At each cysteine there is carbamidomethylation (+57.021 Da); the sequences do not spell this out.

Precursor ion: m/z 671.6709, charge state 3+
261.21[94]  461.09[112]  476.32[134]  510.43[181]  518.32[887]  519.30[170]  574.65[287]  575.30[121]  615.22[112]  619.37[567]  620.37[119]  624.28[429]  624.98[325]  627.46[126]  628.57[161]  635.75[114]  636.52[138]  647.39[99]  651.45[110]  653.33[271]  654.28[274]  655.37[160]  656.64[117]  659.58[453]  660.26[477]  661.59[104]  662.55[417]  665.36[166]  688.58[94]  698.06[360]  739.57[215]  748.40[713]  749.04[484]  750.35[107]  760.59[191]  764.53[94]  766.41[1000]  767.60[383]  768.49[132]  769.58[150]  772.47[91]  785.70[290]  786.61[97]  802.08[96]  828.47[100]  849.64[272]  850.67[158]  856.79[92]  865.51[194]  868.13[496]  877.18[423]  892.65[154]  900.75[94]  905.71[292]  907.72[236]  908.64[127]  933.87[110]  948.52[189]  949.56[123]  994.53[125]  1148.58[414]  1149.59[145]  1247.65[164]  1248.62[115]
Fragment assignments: 665.36: y6; 510.43: y9²⁺ +PKE; 1148.58: y10 +E; 574.65: y10²⁺; 1247.65: y11 +V; 624.28: y11²⁺; 766.41: b7; 865.51: b8 +V; 994.53: b9 +E; 905.71: b16²⁺; 647.39: y6-H2O; 748.40: b7-H2O; 651.45: a6; 933.87: b17²⁺ or y17-H2O²⁺; 767.60: b7+i; 1149.59: y10+i; 1248.62: y11+i
Peptide call: KNPIPESVEPKENESMGK [fairly confident, 90%]
Mods: none | Elemental formula: C85H141N23O31S | Precursor error: +1.2 ppm | Explained intensity: 32% | Organism: Magallana gigas | Observed mass: 2011.991 Da | Order not shown by the fragments: K1-S7, P10-E12, N13-M16, G17-K18

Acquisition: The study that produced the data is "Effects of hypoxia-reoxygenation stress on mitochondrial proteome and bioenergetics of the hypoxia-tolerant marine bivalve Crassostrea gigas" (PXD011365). This sample is of Magallana gigas origin. Sample conditions: material: gill mitochondria; extract: phosphoprotein-enriched mitochondrial proteins. Protein digestion was performed with trypsin. Low-resolution MS/MS; allow 0.5 m/z on fragment masses.